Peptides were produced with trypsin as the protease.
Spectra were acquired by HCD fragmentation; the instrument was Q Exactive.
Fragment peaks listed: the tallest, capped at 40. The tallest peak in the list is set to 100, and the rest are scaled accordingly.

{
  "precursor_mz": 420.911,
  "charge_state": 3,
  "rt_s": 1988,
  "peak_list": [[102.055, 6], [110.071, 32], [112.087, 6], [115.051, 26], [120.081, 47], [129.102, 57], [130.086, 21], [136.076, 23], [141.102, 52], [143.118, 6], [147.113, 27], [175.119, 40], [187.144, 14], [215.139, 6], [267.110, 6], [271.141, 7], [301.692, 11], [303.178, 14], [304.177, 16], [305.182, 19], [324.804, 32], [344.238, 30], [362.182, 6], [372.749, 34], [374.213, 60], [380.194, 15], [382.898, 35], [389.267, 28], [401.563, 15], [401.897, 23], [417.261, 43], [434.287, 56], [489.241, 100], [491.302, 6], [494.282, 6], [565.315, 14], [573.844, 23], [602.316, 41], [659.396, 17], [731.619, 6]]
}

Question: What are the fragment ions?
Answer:
m/z 489.241: y4
m/z 374.213: y3
m/z 120.081: immonium F
m/z 417.261: b3
m/z 602.316: y5
m/z 175.119: y1
m/z 389.267: a3
m/z 659.396: b4
m/z 304.177: b2
m/z 303.178: y2
m/z 112.087: immonium R-NH3

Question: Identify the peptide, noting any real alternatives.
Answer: {"RFIK(+114.04)LDAQR": "very strong"}